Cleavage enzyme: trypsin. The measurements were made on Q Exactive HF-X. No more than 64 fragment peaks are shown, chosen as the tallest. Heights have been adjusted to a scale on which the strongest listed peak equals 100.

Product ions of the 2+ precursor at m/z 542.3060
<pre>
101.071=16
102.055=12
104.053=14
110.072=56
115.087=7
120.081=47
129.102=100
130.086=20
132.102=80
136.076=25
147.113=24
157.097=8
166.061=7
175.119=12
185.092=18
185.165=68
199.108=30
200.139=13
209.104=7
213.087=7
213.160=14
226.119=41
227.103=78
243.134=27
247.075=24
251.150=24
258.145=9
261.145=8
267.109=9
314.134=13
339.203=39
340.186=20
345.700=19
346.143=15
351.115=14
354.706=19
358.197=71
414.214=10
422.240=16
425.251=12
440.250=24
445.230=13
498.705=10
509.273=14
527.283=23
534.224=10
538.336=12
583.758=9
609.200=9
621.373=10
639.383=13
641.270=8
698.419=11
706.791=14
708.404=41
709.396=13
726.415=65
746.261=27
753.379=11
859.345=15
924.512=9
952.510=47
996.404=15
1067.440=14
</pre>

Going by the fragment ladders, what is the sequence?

The precursor ion (m/z 542.3060, charge 2+) has a neutral mass of 1082.597 Da.

y ions in order from the C-terminus, measured from water plus a proton (19.018):
y1 132.102: +113.084 = L/I
y2 261.145: +129.043 = E
y3 358.197: +97.052 = P
y4 445.230: +87.033 = S
Going from the last y ion to the whole peptide (MH+): 638.37 = an unresolved gap

For the b series, read from the N-terminus and start from a proton (1.007):
b2 200.139: +199.132 = a gap that fits A + K (order open)
b4 425.251: +225.112 = a gap that fits P + Q (order open)
b5 538.336: +113.085 = L/I
b6 639.383: +101.047 = T
b7 726.415: +87.032 = S
b9 952.510: +226.095 = a gap that fits E + P (order open)
Mass difference, last b ion to MH+ minus H2O: 113.08 = L/I

These steps get as far as [199.132 Da][225.112 Da]LTSPEL, leaving the gaps open. L stands for leucine or isoleucine, which have the same mass.

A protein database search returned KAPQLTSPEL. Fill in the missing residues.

Gap 199.132 -> KA (199.132)
Gap 225.112 -> PQ (225.111)
Its calculated mass is 1082.597 Da, and the precursor gives 1082.597.

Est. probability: 99%
Identified fragments:
Imm-Q 101.07
Imm-E 102.06
y1 132.10
b2 200.14
y2-H2O 243.13
y2 261.15
internal-SPE 314.13
internal-PQL 339.20
y3-H2O 340.19
b7-H2O++ 354.71
y3 358.20
b4 425.25
internal-PQLT 440.25
y4 445.23
internal-PQLTS 527.28
b5 538.34
b6-H2O 621.37
b6 639.38
a7 698.42
b7-H2O 708.40
b7 726.42
a9 924.51
b9 952.51